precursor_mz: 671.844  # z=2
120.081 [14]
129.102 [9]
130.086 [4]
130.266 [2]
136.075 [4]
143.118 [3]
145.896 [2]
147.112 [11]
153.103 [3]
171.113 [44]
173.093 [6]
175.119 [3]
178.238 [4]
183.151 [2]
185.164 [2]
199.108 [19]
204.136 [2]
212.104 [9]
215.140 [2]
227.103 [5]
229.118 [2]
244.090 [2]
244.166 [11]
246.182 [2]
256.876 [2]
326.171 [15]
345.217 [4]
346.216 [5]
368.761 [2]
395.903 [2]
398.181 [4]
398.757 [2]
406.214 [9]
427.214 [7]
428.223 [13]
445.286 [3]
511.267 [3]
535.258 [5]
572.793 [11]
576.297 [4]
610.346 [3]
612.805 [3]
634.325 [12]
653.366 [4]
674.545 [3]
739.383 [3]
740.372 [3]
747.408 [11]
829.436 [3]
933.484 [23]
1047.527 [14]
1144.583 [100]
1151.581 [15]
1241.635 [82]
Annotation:
y9	1144.58
y10	1241.64
a2	171.11
y7	933.48
b2	199.11
y8	1047.53
y5	634.33
y1	147.11
y6	747.41
y9²⁺	572.79
y3	406.21
int. PN	212.10
y1-H2O	129.10
y4	535.26
int. PNW	398.18
y1-NH3	130.09
int. PNWLVE	739.38
int. PNWL	511.27
y10-NH3²⁺	612.81
int. VE	229.12
y2	246.18
Candidate: TPPNWLVEC(cam)VK
Confidence: very strong, 99%
Modified residues: carbamidomethylation on C9
Cleavages seen: 10 of 10

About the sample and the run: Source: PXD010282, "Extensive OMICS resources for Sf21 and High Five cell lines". Species in the dataset: Spodoptera frugiperda and Trichoplusia ni. Recorded for this sample: strain: High Five; material: cells; extract: tryptic peptides, high pH reversed-phase prefractionated; method: MaxQuant Andromeda peak list, HCD FTMS. Digestion was done with trypsin. Processing: isotope clusters collapsed and converted to charge 1; other peaks left as measured.